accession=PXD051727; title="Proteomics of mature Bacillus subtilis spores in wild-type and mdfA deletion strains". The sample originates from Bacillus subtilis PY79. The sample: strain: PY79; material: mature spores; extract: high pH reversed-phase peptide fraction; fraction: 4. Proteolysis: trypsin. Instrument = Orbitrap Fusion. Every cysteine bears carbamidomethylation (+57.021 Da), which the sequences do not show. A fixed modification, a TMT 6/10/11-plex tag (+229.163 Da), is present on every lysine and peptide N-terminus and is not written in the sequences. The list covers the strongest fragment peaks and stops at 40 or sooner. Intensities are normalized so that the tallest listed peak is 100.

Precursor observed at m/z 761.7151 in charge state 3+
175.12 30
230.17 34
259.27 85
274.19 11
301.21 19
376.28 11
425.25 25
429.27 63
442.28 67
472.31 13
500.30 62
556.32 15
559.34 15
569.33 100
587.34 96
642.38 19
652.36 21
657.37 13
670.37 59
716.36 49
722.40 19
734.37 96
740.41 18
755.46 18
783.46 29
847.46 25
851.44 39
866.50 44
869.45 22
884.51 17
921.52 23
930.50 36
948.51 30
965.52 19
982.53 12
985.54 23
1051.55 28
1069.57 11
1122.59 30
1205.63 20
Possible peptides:
1. AQASM(ox)LTMASLEM(ox)TNPAVR 65%
2. AQASM(ox)LTM(ox)ASLEMTNPAVR 30%
These differ only in where the modification sits.
Organism: Bacillus subtilis
Precursor neutral mass: 2282.123 Da
Labelled peaks (first sequence):
| m/z | ion |
|---|---|
| 175.12 | y1 |
| 274.19 | y2 |
| 442.28 | y4 |
| 556.32 | y5 |
| 657.37 | y6 |
| 301.21 | b1 |
| 429.27 | b2 |
| 500.30 | b3 |
| 587.34 | b4 |
| 734.37 | b5 |
| 847.46 | b6 |
| 948.51 | b7 |
| 425.25 | y4-NH3 |
| 740.41 | y7-CH4SO |
| 869.45 | y8-CH4SO |
| 982.53 | y9-CH4SO |
| 1069.57 | y10-CH4SO |
| 569.33 | b4-H2O |
| 670.37 | b5-CH4SO |
| 716.36 | b5-H2O |
| 783.46 | b6-CH4SO |
| 884.51 | b7-CH4SO |
| 930.50 | b7-H2O |
| 472.31 | a3 |
| 559.34 | a4 |
| 230.17 | cleaved tag |